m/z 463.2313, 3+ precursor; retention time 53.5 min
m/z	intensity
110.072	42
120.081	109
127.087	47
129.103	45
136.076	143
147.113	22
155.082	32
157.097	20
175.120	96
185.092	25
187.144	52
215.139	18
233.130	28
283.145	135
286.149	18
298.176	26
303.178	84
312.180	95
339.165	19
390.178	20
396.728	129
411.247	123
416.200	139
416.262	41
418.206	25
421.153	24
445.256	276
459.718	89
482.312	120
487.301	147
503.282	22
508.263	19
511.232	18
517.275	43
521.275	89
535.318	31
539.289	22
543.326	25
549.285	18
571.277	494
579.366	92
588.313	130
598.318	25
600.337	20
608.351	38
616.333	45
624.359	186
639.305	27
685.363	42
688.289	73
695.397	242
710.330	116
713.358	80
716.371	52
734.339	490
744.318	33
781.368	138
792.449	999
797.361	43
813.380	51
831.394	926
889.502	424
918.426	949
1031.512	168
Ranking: {"GPTTISPYC[Carbamidomethyl]VHR": 0.99}
Elemental formula: C60H94N18O18S | Monoisotopic mass: 1386.6714 Da | Error: +0.5 ppm | Explained intensity: 48% | Source protein: 3-ketoacyl-CoA reductase, putative (BN1205_019350, V4ZM35) | Organism: Toxoplasma gondii | Neutral mass: 1386.672 Da | Residues whose order the peaks leave open: G1-P2
Fragment ions:
110.072	42	H immonium
120.081	109	?
127.087	47	a2
129.103	45	?
136.076	143	Y immonium
147.113	22	?
155.082	32	b2
157.097	20	int. SP-CO
175.120	96	y1
185.092	25	int. SP
187.144	52	int. TI-CO
215.139	18	int. TI
233.130	28	?
283.145	135	?
286.149	18	?
298.176	26	int. ISP
303.178	84	?
312.180	95	y2
339.165	19	b4-H2O
390.178	20	?
396.728	129	?
411.247	123	y3
416.200	139	y6^2+
416.262	41	?
418.206	25	?
421.153	24	int. PYC[Carbamidomethyl]
445.256	276	?
459.718	89	y7^2+
482.312	120	?
487.301	147	?
503.282	22	?
508.263	19	?
511.232	18	?
517.275	43	?
521.275	89	?
535.318	31	?
539.289	22	b6-H2O
543.326	25	?
549.285	18	?
571.277	494	y4
579.366	92	?
588.313	130	?
598.318	25	?
600.337	20	?
608.351	38	?
616.333	45	?
624.359	186	?
639.305	27	?
685.363	42	?
688.289	73	?
695.397	242	?
710.330	116	?
713.358	80	?
716.371	52	?
734.339	490	y5
744.318	33	?
781.368	138	?
792.449	999	?
797.361	43	?
813.380	51	?
831.394	926	y6
889.502	424	?
918.426	949	y7
1031.512	168	y8

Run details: Organisms in this study: Homo sapiens and Toxoplasma gondii RH. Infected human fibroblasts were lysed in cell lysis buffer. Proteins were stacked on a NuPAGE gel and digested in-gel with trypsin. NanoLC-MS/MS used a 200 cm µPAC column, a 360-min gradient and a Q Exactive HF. Sample details: strain: RH AP2XII-1 mAID / AP2XI-2 mAID; material: infected human foreskin fibroblast cells; genotype: AP2XII-1 and AP2XI-2 conditional double knockdown (auxin-inducible degron); treatment: indole-3-acetic acid (AP2 depletion); time: 48 h; medium: DMEM with 10% fetal bovine serum. Proteolytic enzyme: trypsin. Data were collected on Q Exactive HF.